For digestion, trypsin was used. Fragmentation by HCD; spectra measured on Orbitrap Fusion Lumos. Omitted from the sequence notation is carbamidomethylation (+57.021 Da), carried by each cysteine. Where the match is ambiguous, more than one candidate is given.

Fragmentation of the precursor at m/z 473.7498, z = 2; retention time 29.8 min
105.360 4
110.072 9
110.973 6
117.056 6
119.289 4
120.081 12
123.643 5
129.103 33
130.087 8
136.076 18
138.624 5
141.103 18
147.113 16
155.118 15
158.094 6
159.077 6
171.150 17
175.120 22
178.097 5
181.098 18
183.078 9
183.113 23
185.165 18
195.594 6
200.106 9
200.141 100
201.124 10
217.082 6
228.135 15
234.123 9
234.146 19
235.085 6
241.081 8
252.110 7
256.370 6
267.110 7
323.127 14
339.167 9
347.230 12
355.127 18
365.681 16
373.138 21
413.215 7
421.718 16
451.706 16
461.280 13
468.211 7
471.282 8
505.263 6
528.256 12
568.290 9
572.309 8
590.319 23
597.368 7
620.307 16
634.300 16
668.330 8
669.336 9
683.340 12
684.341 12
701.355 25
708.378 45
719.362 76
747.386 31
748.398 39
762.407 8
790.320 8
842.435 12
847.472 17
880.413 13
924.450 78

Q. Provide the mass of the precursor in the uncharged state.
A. The calculation (m/z − 1.00728) × 2 returns 945.485 Da.

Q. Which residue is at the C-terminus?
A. Lysine [K].

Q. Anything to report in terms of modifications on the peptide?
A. Modifications to report: none.

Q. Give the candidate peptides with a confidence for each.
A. NIEENLSK
Confidence in the match: secure

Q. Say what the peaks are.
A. 200.141 a2 | 719.362 y6 | 129.103 y1-H2O | 701.355 y6-H2O | 590.319 y5 | 373.138 int EEN | 234.146 y2 | 355.127 int EEN-H2O | 147.113 y1 | 228.135 b2 | 461.280 y4 | 347.230 y3 | 339.167 b3-H2O | 130.087 y1-NH3 | 572.309 y5-H2O | 468.211 b4-H2O

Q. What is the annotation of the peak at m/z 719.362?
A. m/z 719.362 is identified as y6, representing the last 6 residues (EENLSK), charge 1+.

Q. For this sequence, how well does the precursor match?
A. Theoretical m/z = 473.7456, thus error = +8.8 ppm.

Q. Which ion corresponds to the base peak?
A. Ion: a2. m/z: 200.141. Corresponds to the first 2 residues (NI), charge 1+, minus CO.

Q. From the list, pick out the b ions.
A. b2.